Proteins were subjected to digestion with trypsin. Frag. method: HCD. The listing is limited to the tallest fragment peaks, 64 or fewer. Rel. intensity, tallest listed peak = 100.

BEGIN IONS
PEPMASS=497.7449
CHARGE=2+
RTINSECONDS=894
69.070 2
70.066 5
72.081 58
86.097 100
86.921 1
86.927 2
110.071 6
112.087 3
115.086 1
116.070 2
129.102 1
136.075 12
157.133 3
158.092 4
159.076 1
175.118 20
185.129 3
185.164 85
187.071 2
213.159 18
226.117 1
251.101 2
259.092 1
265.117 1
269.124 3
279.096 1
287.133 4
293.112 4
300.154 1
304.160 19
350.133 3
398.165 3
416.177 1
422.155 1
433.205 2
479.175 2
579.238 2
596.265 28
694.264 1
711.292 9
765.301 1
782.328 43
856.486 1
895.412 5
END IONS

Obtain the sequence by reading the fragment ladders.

With a charge of 2+, the precursor at m/z 497.7449 amounts to 993.475 Da as a neutral molecule.

y fragments, read from the C-terminus, starting with one water and one proton (19.018):
y1 175.118: +156.100 = R
y2 304.160: +129.042 = E
y3 433.205: +129.045 = E
y4 596.265: +163.060 = Y
y5 711.292: +115.027 = D
y6 782.328: +71.036 = A
y7 895.412: +113.084 = L/I
Gap between the last y ion and the whole peptide (MH+): 99.07 = V

VIADYEER, calculated mass 993.477 Da, is the peptide that was matched. The steps do not tell L from I, so the letters chosen there are not shown by the ladders.

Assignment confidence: 0.99
Matched peaks: y1 +R 175.118; y2 +E 304.160; y3 +E 433.205; y4 +Y 596.265; y5 +D 711.292; y6 +A 782.328; y7 +I 895.412; b2 +VI 213.159; y1-17 158.092; y2-17 287.133; y3-17 416.177; y4-17 579.238; y5-17 694.264; y6-17 765.301; a2 185.164; int. IA-28 157.133; int. AD-28 159.076; int. IA 185.129; int. AD 187.071; int. DY-28 251.101; int. EE 259.092; int. YE-28 265.117; int. DY 279.096; int. YE 293.112; int. IAD 300.154; int. ADY 350.133; int. YEE 422.155; int. ADYE 479.175; imm. V 72.081; imm. L/I 86.097; imm. R-17 112.087; imm. Y 136.075